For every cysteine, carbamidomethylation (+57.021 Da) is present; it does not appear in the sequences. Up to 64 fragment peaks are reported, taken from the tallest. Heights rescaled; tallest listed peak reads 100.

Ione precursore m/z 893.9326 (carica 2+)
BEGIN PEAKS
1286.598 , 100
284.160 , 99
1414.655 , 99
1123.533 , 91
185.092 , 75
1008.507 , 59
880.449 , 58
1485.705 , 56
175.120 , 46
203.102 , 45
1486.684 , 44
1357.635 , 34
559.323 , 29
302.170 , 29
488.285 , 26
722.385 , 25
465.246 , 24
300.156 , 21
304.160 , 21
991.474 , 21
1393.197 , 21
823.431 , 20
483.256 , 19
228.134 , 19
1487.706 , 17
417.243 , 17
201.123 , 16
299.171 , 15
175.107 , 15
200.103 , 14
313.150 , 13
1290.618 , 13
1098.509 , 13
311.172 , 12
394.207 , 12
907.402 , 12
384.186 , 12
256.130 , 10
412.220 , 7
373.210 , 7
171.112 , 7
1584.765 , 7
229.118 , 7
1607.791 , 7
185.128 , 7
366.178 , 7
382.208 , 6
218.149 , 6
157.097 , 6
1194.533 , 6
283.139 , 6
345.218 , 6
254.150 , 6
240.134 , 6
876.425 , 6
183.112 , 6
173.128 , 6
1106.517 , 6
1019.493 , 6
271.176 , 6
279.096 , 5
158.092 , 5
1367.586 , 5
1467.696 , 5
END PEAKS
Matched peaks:
- y1 +R, 175.120
- y2 +E, 304.160
- y3 +L, 417.243
- y4 +A, 488.285
- y5 +A, 559.323
- y6 +Y, 722.385
- y7 +T, 823.431
- y8 +G, 880.449
- y9 +Q, 1008.507
- y10 +D, 1123.533
- y11 +Y, 1286.598
- y12 +A, 1357.635
- y13 +G, 1414.655
- y14 +A, 1485.705
- y15 +V, 1584.765
- b2 +TT, 203.102
- b3 +V, 302.170
- b4 +A, 373.210
- b9, 907.402
- y1-NH3, 158.092
- y9-NH3, 991.474
- y10-NH3, 1106.517
- y14-H2O, 1467.696
- b2-H2O, 185.092
- b3-H2O, 284.160
- b5-H2O, 412.220
- b6-H2O, 483.256
- a2, 175.107
- internal VA, 171.112
- internal TV-CO, 173.128
- internal TV-H2O, 183.112
- internal AL, 185.128
- internal AGA, 200.103
- internal TV, 201.123
- internal VAG, 228.134
- internal YD, 279.096
- internal VAGA, 299.171
Peptide call: TTVAGAYDQGTYAALER
Confidence: 0.99
Modifications: none
Calculated monoisotopic mass: 1785.8533 Da
Error: -1.5 ppm
Intensity explained: 79%
Bonds covered: 15 of 16
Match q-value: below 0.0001
From protein: Sarcosine oxidase, alpha subunit family (SPO1746, Q5LSM1)
Residues: 239-255
Species: Ruegeria pomeroyi
Precursor neutral mass: 1785.851 Da

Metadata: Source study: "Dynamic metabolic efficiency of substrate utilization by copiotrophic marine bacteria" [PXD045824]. The study's record names Alteromonas macleodii and Ruegeria pomeroyi DSS-3. Experimental condition: strain: DSS-3; material: cells; medium: acetate. Proteins were cut into peptides with trypsin. Mass spectrometer: Orbitrap Fusion.